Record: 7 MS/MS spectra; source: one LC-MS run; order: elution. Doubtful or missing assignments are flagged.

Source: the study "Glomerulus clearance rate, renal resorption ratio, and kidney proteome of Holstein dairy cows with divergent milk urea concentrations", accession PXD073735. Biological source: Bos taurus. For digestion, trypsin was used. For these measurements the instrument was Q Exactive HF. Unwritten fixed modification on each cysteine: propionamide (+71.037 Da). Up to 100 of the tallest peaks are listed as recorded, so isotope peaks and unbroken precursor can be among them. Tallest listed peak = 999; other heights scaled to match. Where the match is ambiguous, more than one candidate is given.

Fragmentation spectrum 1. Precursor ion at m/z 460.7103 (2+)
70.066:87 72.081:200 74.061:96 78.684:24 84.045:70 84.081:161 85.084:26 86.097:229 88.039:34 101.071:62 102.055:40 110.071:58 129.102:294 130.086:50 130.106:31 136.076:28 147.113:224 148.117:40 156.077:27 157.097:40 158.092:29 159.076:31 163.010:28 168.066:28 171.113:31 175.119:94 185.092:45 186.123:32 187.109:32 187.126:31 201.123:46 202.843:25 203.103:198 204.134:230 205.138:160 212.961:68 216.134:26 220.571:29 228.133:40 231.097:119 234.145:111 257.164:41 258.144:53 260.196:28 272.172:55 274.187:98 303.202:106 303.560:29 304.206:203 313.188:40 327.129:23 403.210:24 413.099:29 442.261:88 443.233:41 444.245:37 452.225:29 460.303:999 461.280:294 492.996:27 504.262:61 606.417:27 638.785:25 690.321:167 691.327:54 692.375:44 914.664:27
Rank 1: TEGETMPR
Match confidence: confident, 99%
Alternative assignments: none
Fragment annotation: 70.066 = Imm-P | 74.061 = a_1 | 84.045 = Imm-E-H2O | 102.055 = Imm-E | 158.092 = y_1-NH3 | 175.119 = y_1 | 203.103 = a_2 | 231.097 = b_2 | 272.172 = y_2 | 403.210 = y_3 | 504.262 = y_4 | 690.321 = y_6 | 691.327 = y_6 iso1

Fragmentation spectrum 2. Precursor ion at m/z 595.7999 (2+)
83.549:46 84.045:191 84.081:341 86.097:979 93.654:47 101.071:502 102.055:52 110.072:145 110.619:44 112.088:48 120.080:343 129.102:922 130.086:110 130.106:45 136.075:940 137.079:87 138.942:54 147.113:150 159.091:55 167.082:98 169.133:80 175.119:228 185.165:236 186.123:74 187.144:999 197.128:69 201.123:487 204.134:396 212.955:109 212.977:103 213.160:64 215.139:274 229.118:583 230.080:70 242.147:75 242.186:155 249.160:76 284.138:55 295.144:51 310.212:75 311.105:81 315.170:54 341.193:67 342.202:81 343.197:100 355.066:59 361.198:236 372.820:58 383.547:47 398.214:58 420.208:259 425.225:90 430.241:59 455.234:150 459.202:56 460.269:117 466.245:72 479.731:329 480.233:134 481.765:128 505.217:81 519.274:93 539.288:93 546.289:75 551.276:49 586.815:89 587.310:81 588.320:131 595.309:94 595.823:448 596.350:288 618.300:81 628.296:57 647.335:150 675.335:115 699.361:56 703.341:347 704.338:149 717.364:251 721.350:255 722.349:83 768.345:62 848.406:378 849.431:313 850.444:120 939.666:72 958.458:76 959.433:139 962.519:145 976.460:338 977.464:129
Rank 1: TLQMEQVWR
Match confidence: probable, 90%
Alternative assignments: none
Fragment annotation: 84.045 = Imm-E-H2O | 86.097 = Imm-L/I | 101.071 = Imm-Q | 102.055 = Imm-E | 112.088 = Imm-R-NH3 | 159.091 = Imm-W | 175.119 = y_1 | 187.144 = a_2 | 197.128 = b_2-H2O | 215.139 = b_2 | 343.197 = b_3 | 361.198 = y_2 | 460.269 = y_3 | 479.731 = y_7-H2O²⁺ | 480.233 = y_7-H2O²⁺ iso1 | 588.320 = y_4 | 699.361 = y_5-H2O | 717.364 = y_5 | 848.406 = y_6 | 958.458 = y_7-H2O | 959.433 = y_7-NH3 | 976.460 = y_7 | 977.464 = y_7 iso1

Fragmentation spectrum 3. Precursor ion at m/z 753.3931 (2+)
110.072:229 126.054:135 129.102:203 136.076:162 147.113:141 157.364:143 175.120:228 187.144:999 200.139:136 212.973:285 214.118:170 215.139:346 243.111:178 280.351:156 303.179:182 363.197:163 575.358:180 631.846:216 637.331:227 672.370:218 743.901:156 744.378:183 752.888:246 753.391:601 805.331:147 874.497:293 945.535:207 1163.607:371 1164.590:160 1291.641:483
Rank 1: TLGDSSAGEIVLSTR
Match confidence: probable, 90%
Alternative assignments: none
Fragment annotation: 175.120 = y_1 | 187.144 = a_2 | 215.139 = b_2 | 363.197 = y_3 | 575.358 = y_5 | 637.331 = y_13-H2O²⁺ | 744.378 = prec-H2O²⁺ | 753.391 = prec²⁺ | 874.497 = y_8 | 945.535 = y_9 | 1291.641 = y_13

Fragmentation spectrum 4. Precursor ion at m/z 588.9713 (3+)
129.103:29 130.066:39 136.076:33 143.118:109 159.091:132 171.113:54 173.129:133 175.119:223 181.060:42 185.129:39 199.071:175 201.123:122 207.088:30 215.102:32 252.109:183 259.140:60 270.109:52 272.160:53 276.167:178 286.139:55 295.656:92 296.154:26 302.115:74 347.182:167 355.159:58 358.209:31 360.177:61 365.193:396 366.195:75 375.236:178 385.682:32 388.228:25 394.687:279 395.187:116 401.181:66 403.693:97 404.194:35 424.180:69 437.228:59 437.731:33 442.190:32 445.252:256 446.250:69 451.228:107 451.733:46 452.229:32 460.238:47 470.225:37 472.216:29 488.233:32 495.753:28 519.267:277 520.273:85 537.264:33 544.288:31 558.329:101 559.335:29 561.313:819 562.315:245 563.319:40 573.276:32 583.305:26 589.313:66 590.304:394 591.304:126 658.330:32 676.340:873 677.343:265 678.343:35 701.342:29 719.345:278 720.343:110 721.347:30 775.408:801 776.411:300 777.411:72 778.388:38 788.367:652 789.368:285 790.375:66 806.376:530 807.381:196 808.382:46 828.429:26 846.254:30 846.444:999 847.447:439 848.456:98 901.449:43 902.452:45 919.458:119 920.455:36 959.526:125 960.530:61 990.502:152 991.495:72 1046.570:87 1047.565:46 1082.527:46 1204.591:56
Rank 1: NPSDRHVIAETELQR
Match confidence: likely, 70%
Alternative assignments: none
Fragment annotation: 175.119 = y_1 | 185.129 = int IA | 394.687 = b_7-H2O²⁺ | 395.187 = b_7-H2O²⁺ iso1 | 403.693 = b_7²⁺ | 404.194 = b_7²⁺ iso1 | 451.228 = b_8-H2O²⁺ | 451.733 = b_8-H2O²⁺ iso1 | 460.238 = b_8²⁺ | 495.753 = b_9²⁺ | 583.305 = prec-NH3³⁺ | 775.408 = y_6 | 776.411 = y_6 iso1 | 777.411 = y_6 iso2 | 778.388 = a_7 | 788.367 = b_7-H2O | 789.368 = b_7-H2O iso1 | 790.375 = b_7-H2O iso2 | 806.376 = b_7 | 807.381 = b_7 iso1 | 808.382 = b_7 iso2 | 828.429 = y_7-H2O | 846.444 = y_7 | 847.447 = y_7 iso1 | 848.456 = y_7 iso2 | 901.449 = b_8-H2O | 902.452 = b_8-NH3 | 919.458 = b_8 | 920.455 = b_8 iso1 | 959.526 = y_8 | 960.530 = y_8 iso1 | 990.502 = b_9

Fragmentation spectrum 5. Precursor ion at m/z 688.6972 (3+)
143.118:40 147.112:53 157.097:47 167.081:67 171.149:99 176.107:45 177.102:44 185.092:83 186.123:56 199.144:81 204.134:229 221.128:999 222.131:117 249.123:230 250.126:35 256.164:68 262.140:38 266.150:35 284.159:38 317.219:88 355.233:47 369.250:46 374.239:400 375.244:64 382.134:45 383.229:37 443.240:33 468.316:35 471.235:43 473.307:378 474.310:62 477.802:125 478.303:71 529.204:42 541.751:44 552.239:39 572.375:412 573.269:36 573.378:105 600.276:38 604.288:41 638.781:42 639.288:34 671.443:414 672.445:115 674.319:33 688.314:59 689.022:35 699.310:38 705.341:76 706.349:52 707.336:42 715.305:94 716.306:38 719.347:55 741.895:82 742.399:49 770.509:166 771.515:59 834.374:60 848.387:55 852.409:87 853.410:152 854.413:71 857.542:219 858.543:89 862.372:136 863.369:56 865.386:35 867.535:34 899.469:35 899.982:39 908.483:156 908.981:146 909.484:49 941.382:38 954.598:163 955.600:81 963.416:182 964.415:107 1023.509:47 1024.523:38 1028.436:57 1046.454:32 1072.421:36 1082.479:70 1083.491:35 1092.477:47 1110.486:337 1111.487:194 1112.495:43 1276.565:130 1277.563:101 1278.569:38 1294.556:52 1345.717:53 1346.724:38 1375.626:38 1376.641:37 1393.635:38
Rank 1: TFYGLHEDFPSVVVVGLGK
Match confidence: confident, 99%
Alternative assignments: none
Fragment annotation: 147.112 = y_1 | 157.097 = int VG | 167.081 = int PS-H2O | 171.149 = int VV-CO | 185.092 = int PS | 186.123 = y_2-H2O | 199.144 = int VV | 204.134 = y_2 | 221.128 = a_2 | 222.131 = a_2 iso1 | 249.123 = b_2 | 250.126 = b_2 iso1 | 256.164 = int VVG | 266.150 = int PSV-H2O | 284.159 = int PSV | 317.219 = y_3 | 355.233 = int VVVG | 369.250 = int VVGL | 374.239 = y_4 | 375.244 = y_4 iso1 | 382.134 = int HED | 383.229 = int PSVV | 471.235 = int YGLH | 473.307 = y_5 | 474.310 = y_5 iso1 | 477.802 = y_10²⁺ | 478.303 = y_10²⁺ iso1 | 529.204 = int HEDF | 572.375 = y_6 | 573.378 = y_6 iso1 | 638.781 = b_11-H2O²⁺ | 639.288 = b_11-H2O²⁺ iso1 | 671.443 = y_7 | 672.445 = y_7 iso1 | 719.347 = b_6 | 741.895 = y_14²⁺ | 742.399 = y_14²⁺ iso1 | 770.509 = y_8 | 771.515 = y_8 iso1 | 848.387 = b_7 | 857.542 = y_9 | 858.543 = y_9 iso1 | 899.469 = y_17-H2O²⁺ | 908.483 = y_17²⁺ | 908.981 = y_17²⁺ iso1 | 909.484 = y_17²⁺ iso2 | 954.598 = y_10 | 955.600 = y_10 iso1 | 963.416 = b_8 | 964.415 = b_8 iso1 | 1092.477 = b_9-H2O | 1110.486 = b_9 | 1111.487 = b_9 iso1 | 1112.495 = b_9 iso2 | 1276.565 = b_11-H2O | 1277.563 = b_11-H2O iso1 | 1278.569 = b_11-H2O iso2 | 1294.556 = b_11 | 1375.626 = b_12-H2O | 1376.641 = b_12-H2O iso1 | 1393.635 = b_12

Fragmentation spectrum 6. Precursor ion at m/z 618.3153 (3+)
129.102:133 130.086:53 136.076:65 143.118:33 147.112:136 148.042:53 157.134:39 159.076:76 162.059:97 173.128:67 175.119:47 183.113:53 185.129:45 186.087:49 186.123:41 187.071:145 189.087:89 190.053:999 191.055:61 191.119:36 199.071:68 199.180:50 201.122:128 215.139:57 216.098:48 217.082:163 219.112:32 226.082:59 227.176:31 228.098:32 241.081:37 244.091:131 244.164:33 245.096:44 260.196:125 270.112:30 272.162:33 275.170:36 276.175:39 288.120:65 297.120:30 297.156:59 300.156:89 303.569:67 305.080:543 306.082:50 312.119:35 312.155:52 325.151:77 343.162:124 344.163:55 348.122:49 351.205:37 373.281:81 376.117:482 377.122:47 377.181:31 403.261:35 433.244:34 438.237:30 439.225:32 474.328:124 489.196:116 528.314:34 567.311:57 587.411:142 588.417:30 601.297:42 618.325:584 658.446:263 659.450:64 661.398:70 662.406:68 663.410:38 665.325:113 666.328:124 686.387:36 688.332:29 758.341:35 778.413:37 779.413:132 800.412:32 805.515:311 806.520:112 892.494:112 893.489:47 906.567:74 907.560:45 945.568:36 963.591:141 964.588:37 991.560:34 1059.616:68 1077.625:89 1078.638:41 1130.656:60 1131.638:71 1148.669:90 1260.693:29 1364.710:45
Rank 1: [Acetyl]-M[Oxidation]DALSEANGTFALTLLK
Match confidence: confident, 99%
Alternative assignments: none
Fragment annotation: 129.102 = y_1-H2O | 130.086 = y_1-NH3 | 147.112 = y_1 | 157.134 = int AL-CO | 159.076 = int GT | 162.059 = a_1 | 173.128 = int LS-CO | 183.113 = int LS-H2O | 185.129 = int AL | 186.087 = int AN | 187.071 = int DA | 189.087 = int SE-CO | 190.053 = b_1 | 191.055 = b_1 iso1 | 191.119 = int FA-CO | 199.071 = int SE-H2O | 199.180 = int LL-CO | 201.122 = int LS | 215.139 = int LT | 217.082 = int SE | 219.112 = int FA | 227.176 = int LL | 241.081 = b_2-CH4SO | 260.196 = y_2 | 272.162 = int ALS | 288.120 = int SEA | 300.156 = int DAL | 305.080 = b_2 | 306.082 = b_2 iso1 | 312.119 = b_3-CH4SO | 348.122 = a_3 | 373.281 = y_3 | 376.117 = b_3 | 377.122 = b_3 iso1 | 377.181 = int GTFA | 403.261 = y_7²⁺ | 433.244 = int TFAL | 474.328 = y_4 | 489.196 = b_4 | 587.411 = y_5 | 588.417 = y_5 iso1 | 658.446 = y_6 | 659.450 = y_6 iso1 | 805.515 = y_7 | 806.520 = y_7 iso1 | 906.567 = y_8 | 945.568 = y_9-H2O | 963.591 = y_9 | 964.588 = y_9 iso1 | 1059.616 = y_10-H2O | 1077.625 = y_10 | 1078.638 = y_10 iso1 | 1130.656 = y_11-H2O | 1131.638 = y_11-NH3 | 1148.669 = y_11 | 1260.693 = y_12-NH3

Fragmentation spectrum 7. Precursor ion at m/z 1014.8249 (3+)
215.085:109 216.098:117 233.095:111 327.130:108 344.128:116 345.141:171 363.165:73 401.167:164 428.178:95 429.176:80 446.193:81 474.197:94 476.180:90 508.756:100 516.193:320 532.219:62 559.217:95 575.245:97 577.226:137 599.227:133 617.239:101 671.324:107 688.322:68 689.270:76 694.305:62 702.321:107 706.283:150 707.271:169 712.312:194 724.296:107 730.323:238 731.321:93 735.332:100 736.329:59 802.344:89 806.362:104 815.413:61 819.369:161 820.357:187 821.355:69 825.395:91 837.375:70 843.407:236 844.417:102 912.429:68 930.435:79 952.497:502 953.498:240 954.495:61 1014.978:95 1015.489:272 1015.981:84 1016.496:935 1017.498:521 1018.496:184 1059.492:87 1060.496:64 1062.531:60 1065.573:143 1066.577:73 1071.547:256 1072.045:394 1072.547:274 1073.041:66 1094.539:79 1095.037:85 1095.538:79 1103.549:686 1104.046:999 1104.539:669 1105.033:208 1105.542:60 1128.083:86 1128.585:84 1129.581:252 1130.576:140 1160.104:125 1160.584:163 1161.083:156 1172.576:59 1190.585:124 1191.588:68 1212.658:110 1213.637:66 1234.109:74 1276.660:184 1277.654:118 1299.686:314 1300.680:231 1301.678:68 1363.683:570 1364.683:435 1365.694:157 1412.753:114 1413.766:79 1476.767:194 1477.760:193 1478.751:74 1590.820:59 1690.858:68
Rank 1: MTENTFIPTSDDTLISFLPLAHM[Oxidation]FER
Match confidence: confident, 99%
Alternative assignments: none
Fragment annotation: 215.085 = b_2-H2O | 216.098 = int NT | 233.095 = b_2 | 327.130 = int TEN-H2O | 344.128 = b_3-H2O | 345.141 = int TEN | 363.165 = int NTF | 401.167 = int PTSD | 476.180 = b_4 | 508.756 = y_8²⁺ | 516.193 = int PTSDD | 559.217 = b_5-H2O | 577.226 = b_5 | 617.239 = int PTSDDT | 671.324 = y_5-CH4SO | 706.283 = b_6-H2O | 707.271 = b_6-NH3 | 724.296 = b_6 | 735.332 = y_5 | 736.329 = y_5 iso1 | 806.362 = y_6 | 819.369 = b_7-H2O | 820.357 = b_7-NH3 | 821.355 = b_7-NH3 iso1 | 837.375 = b_7 | 952.497 = y_8-CH4SO | 953.498 = y_8-CH4SO iso1 | 954.495 = y_8-CH4SO iso2 | 1016.496 = y_8 | 1017.498 = y_8 iso1 | 1018.496 = y_8 iso2 | 1071.547 = y_19-CH4SO²⁺ | 1072.045 = y_19-CH4SO²⁺ iso1 | 1072.547 = y_19-CH4SO²⁺ iso2 | 1073.041 = y_19-CH4SO²⁺ iso3 | 1094.539 = y_19-H2O²⁺ | 1095.037 = y_19-H2O²⁺ iso1 | 1095.538 = y_19-H2O²⁺ iso2 | 1103.549 = y_19²⁺ | 1104.046 = y_19²⁺ iso1 | 1104.539 = y_19²⁺ iso2 | 1105.033 = y_19²⁺ iso3 | 1128.083 = y_20-CH4SO²⁺ | 1128.585 = y_20-CH4SO²⁺ iso1 | 1129.581 = y_9 | 1130.576 = y_9 iso1 | 1160.104 = y_20²⁺ | 1212.658 = y_10-CH4SO | 1276.660 = y_10 | 1277.654 = y_10 iso1 | 1299.686 = y_11-CH4SO | 1300.680 = y_11-CH4SO iso1 | 1301.678 = y_11-CH4SO iso2 | 1363.683 = y_11 | 1364.683 = y_11 iso1 | 1365.694 = y_11 iso2 | 1476.767 = y_12 | 1477.760 = y_12 iso1 | 1478.751 = y_12 iso2